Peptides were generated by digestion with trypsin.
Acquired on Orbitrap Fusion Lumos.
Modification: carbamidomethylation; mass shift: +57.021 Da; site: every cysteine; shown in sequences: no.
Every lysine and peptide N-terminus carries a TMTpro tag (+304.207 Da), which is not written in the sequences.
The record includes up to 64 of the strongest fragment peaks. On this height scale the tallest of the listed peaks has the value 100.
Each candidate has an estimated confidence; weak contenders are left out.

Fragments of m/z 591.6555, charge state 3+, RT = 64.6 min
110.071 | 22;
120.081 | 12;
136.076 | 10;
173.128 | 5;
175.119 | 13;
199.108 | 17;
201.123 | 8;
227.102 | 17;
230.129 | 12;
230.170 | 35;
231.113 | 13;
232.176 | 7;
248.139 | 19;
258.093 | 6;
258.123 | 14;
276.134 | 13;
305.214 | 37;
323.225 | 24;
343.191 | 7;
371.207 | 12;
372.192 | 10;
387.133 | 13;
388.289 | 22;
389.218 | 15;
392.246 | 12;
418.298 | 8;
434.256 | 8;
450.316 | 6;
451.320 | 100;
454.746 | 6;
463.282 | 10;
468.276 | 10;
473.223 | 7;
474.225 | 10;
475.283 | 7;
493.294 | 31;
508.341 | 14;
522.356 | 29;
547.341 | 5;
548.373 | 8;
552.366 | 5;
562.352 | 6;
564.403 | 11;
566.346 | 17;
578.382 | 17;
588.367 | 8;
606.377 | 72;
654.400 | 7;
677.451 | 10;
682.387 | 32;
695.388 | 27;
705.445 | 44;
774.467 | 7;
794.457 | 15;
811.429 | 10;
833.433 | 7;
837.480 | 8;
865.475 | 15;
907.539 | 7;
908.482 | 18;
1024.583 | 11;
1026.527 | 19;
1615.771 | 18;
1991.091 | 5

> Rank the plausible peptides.
STLVCPECAK
Certainty: almost certain, 99%
Competing matches: none

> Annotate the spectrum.
451.320 y1, 522.356 y2, 682.387 y3, 811.429 y4, 908.482 y5, 454.746 y5(2+), 392.246 b1, 493.294 b2, 606.377 b3, 705.445 b4, 865.475 b5, 475.283 b2-H2O, 588.367 b3-H2O, 578.382 a3, 677.451 a4, 837.480 a5, 387.133 internal CPE, 305.214 whole tag